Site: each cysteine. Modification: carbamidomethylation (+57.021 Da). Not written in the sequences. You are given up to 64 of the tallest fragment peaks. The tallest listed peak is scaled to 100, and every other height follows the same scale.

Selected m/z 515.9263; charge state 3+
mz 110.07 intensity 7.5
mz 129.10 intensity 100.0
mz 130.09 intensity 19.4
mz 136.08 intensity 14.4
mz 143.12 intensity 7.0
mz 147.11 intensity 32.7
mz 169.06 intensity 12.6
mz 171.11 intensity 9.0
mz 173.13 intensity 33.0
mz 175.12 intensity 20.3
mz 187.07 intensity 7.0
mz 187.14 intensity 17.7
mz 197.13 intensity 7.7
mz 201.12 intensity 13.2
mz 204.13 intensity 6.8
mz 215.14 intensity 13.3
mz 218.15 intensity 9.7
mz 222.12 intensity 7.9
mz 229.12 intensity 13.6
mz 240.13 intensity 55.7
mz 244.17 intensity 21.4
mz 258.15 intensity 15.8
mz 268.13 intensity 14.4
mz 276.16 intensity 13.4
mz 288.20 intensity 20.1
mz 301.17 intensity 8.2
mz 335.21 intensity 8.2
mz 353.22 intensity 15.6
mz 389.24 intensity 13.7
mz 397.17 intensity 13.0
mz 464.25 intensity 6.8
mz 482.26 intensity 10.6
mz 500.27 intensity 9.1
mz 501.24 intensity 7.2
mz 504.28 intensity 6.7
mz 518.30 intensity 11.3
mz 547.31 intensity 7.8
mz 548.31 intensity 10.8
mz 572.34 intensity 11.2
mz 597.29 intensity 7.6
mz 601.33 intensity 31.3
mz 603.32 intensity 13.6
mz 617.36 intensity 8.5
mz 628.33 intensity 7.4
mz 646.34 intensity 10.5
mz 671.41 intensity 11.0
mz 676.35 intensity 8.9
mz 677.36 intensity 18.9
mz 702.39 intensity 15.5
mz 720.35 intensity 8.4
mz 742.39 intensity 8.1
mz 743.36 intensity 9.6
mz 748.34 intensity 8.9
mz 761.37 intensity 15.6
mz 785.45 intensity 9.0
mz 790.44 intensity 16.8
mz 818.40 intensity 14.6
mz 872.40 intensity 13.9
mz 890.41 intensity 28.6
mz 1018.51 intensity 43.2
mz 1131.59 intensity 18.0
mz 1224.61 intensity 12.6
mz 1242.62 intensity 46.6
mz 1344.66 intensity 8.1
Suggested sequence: EGVELKEDEQLEK 0.99
Precursor mass error: +0.1 ppm | Bonds covered: 9 of 12 | Protein: Proteasome subunit beta (SMACR_00313, A0A8S9A878) | Taxon: Sordaria macrospora | Neutral mass: 1544.757 Da
Peak labels: y1 (147.11); y2 (276.16); y3 (389.24); y5 (646.34); y6 (761.37); y7 (890.41); y8 (1018.51); y9 (1131.59); b2 (187.07); y1-18 (129.10); y1-17 (130.09); y4-17 (500.27); y5-18 (628.33); y6-18 (743.36); y7-18 (872.40); y10-18 (1242.62); b2-18 (169.06); b3-18 (268.13); b4-18 (397.17); a3 (258.15)

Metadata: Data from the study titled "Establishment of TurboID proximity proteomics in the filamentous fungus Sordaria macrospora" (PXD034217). The sample comes from Sordaria macrospora. Recorded for this sample: material: mycelium; medium: Sordaria Westergaard's medium with 50 nM biotin and 40 mg/L arginine; time: 4 days growth; treatment: biotin boost 10 µM, 30 min; extract: biotin affinity purification (Strep-Tactin). Digestion enzyme: trypsin. Instrument for these spectra: Q Exactive HF. These are deconvoluted peaks, so an ion of higher charge, the precursor included, can appear at its 1+ m/z.